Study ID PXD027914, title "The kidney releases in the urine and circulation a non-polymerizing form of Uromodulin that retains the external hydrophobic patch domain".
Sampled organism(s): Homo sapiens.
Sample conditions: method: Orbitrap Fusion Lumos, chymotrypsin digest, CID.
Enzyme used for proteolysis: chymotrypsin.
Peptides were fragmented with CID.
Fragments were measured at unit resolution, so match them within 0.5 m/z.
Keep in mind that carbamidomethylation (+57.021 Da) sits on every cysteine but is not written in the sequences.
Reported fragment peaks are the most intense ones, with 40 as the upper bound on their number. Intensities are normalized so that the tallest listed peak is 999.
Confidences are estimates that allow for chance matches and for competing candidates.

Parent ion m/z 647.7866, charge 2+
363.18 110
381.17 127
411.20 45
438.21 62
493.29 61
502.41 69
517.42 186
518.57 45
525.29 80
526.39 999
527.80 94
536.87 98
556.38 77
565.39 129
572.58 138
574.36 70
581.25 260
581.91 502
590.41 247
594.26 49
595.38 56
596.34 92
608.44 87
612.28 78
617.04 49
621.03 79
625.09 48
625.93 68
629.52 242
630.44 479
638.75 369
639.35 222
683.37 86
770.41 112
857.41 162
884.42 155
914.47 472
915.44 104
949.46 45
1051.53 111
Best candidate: DQHGSSSGKTSGF (confidence 99%)
Formula: C52H79N17O22
Error: +0.1 ppm
Intensity explained: 61%
Backbone bonds with an ion: 11 of 12
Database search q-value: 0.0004
Marked peaks:
mz,ion
363.18,b_3-H2O
381.17,b_3
411.20,y_4
438.21,b_4
493.29,b_10++
517.42,y_11-H2O++
525.29,b_5
526.39,y_11++
536.87,b_11++
565.39,b_12++
590.41,y_12++
594.26,b_6-H2O
595.38,b_6-NH3
596.34,y_6
612.28,b_6
638.75,parent-H2O++
683.37,y_7
770.41,y_8
857.41,y_9
884.42,b_9
914.47,y_10
915.44,y_10 isotope
1051.53,y_11